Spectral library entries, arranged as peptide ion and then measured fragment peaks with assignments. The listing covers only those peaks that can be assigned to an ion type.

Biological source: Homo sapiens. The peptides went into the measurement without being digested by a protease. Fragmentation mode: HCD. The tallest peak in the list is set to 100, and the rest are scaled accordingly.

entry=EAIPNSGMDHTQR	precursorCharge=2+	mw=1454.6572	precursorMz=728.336
|MZ|Intensity %|annotation|
|---|---|---|
|173.092|9|a2|
|175.119|4|y1|
|183.076|8|b2-H2O|
|201.087|33|b2|
|212.103|13|int. PN|
|299.135|5|int. PNS|
|404.229|5|y3|
|457.199|5|y8-H2O++|
|523.230|8|y9++|
|541.284|23|y4|
|562.749|12|y10-H2O++|
|563.246|14|y10-NH3++|
|571.755|97|y10++|
|602.228|5|int. PNSGMD|
|628.301|10|y11++|
|719.341|4|parent-H2O++|
|719.828|4|parent-NH3++|
|844.375|12|y7|
|931.404|24|y8|
|1045.451|16|y9|
|1124.491|5|y10-H2O|
|1125.479|8|y10-NH3|
|1142.502|100|y10|
END
Match probability: 99%

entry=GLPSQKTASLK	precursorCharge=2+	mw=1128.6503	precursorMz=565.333
|MZ|Intensity %|annotation|
|---|---|---|
|129.103|8|y1-H2O|
|130.087|3|y1-NH3|
|143.118|26|a2|
|147.113|7|y1|
|171.113|5|b2|
|185.091|4|int. PS|
|201.125|11|int. SL|
|431.755|7|y8++|
|441.245|3|int. PSQK|
|471.278|10|y9-H2O++|
|471.772|7|y9-NH3++|
|480.280|100|y9++|
|519.312|5|y5|
|647.406|7|y6|
|775.459|6|y7|
|862.500|17|y8|
|959.549|30|y9|
END
Match probability: 99%

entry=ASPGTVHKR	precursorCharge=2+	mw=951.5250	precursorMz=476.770
|MZ|Intensity %|annotation|
|---|---|---|
|110.072|8|immonium H|
|131.082|4|a2|
|155.083|7|int. PG|
|159.078|8|b2|
|175.120|10|y1|
|303.215|5|y2|
|349.212|5|y6++|
|388.734|11|y7-H2O++|
|397.735|100|y7++|
|440.275|9|y3|
|441.256|8|y8++|
|539.345|8|y4|
|697.408|21|y6|
|794.473|17|y7|
END
Match probability: 99%

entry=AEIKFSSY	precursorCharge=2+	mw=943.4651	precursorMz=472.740
|MZ|Intensity %|annotation|
|---|---|---|
|120.081|21|immonium F|
|136.076|69|immonium Y|
|173.092|100|a2|
|182.081|66|y1|
|201.087|65|b2|
|269.113|26|y2|
|389.252|16|int. IKF|
|631.311|38|y5|
|744.388|57|y6|
END
Match probability: 98%